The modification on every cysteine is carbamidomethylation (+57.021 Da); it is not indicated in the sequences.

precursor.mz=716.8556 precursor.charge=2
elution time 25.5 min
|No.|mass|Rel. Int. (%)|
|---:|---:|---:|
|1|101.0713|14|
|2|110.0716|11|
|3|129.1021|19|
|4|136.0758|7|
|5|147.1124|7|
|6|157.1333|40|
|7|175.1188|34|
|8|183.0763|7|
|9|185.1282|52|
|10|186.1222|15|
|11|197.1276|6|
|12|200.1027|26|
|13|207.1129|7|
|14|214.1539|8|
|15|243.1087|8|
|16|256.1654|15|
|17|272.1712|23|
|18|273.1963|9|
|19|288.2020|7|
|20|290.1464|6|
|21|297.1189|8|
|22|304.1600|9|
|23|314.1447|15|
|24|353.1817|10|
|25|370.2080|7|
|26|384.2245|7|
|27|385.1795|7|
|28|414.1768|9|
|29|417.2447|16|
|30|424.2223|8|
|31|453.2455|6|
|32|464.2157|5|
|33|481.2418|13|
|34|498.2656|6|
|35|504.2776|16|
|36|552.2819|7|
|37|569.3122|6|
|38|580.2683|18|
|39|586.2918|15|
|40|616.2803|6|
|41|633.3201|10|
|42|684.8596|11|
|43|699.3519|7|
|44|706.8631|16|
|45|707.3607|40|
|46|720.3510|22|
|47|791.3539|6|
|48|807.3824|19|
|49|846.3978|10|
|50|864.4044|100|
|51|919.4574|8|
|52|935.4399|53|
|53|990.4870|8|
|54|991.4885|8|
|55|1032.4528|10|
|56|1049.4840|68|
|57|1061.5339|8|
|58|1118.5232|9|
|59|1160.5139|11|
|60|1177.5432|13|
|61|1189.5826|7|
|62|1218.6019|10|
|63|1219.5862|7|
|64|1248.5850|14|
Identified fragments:
y1 175.1188
y2 304.1600
y3 417.2447
y4 504.2776
y5 633.3201
y6 720.3510
y7 807.3824
y8 864.4044
y9 935.4399
y10 1049.4840
y11 1177.5432
y12 1248.5850
b2 185.1282
b3 256.1654
b4 384.2245
b5 498.2656
y8-H2O 846.3978
y10-NH3 1032.4528
y11-NH3 1160.5139
y11-H2O++ 580.2683
y12-NH3++ 616.2803
b5-NH3 481.2418
b6-NH3 552.2819
a2 157.1333
int. AQ 200.1027
int. QN 243.1087
int. AQN 314.1447
int. AQNA 385.1795
Imm-Q 101.0713
Match: ALAQNAGSSESIER
Confidence: 99%
Modifications: none
Chemical formula: C57H97N19O24
Backbone bonds with an ion: 12 of 13
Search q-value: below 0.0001
Species: Nasonia vitripennis
Observed mass: 1431.697 Da
Order taken from the database: A1-L2

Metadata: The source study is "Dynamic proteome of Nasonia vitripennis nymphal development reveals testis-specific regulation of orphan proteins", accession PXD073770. The sample under study is from Nasonia vitripennis. The sample was digested using trypsin. Data were collected on Q Exactive HF.